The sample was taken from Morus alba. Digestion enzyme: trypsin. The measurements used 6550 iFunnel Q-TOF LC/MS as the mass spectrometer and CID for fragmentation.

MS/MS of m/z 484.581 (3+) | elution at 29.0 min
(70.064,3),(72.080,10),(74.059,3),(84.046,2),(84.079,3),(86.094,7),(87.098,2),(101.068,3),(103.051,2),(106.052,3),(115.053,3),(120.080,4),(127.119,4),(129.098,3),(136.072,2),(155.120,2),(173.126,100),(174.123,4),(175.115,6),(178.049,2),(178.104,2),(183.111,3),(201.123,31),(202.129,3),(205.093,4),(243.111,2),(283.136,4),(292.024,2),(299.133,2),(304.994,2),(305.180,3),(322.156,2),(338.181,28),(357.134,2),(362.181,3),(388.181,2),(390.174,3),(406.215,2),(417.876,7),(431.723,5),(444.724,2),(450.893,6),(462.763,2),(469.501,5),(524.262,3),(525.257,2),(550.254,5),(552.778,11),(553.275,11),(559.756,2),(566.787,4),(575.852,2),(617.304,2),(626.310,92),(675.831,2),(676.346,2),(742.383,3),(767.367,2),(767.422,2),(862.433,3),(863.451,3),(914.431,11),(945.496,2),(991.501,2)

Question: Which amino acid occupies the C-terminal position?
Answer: R, arginine.

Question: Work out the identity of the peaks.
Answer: 70.064 (immonium P), 72.080 (immonium V), 74.059 (a1+), 120.080 (immonium F), 173.126 (a2+), 183.111 (b2-H2O+), 201.123 (b2+), 338.181 (y2+), 390.174 (internal FGGQ), 417.876 (y11+++), 431.723 (y7++), 524.262 (y9++), 550.254 (y4+), 552.778 (y10++), 553.275 (y10++ iso1), 617.304 (y11-H2O++), 626.310 (y11++), 675.831 (y12++), 862.433 (y7+)

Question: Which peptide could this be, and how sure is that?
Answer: TVFGGQPSKPDYR [99%]